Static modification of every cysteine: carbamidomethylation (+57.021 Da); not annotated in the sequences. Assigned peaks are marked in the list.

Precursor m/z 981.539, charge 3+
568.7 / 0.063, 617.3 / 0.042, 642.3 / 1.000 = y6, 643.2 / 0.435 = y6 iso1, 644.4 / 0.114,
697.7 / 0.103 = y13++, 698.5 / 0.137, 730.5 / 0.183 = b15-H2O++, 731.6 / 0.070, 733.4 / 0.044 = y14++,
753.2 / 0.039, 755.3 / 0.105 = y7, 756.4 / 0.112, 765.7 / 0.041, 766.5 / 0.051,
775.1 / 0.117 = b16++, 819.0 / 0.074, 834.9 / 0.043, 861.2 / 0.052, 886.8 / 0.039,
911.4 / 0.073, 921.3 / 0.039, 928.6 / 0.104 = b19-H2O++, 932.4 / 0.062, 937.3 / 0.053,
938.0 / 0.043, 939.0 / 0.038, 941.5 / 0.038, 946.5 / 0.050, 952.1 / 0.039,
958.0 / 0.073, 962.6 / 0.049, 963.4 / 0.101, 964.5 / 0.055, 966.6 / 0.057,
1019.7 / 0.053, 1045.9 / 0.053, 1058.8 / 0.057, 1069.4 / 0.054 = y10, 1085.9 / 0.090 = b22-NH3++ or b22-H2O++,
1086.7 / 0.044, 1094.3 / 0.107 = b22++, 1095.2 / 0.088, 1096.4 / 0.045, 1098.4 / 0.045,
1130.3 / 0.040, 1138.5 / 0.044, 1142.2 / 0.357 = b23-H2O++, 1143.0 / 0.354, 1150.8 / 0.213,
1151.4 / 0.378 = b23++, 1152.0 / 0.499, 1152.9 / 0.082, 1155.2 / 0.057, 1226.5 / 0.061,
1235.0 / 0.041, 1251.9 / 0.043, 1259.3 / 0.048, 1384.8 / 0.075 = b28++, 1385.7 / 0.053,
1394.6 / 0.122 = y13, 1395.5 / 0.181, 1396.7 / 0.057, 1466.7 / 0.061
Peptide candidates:
1. IFSGGKPVTFTAASIAPEVENAIPASLVR: 90%
Chemical formula: C134H216N34O40; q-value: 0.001; Precursor neutral mass: 2941.595 Da; Stretches of unproven order: I1-I15, P17-V19, E20-A22, P24-V28

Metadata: Peptides were produced with trypsin as the protease. Fragmented by CID. The fragment scans are low resolution (about ±0.5 m/z).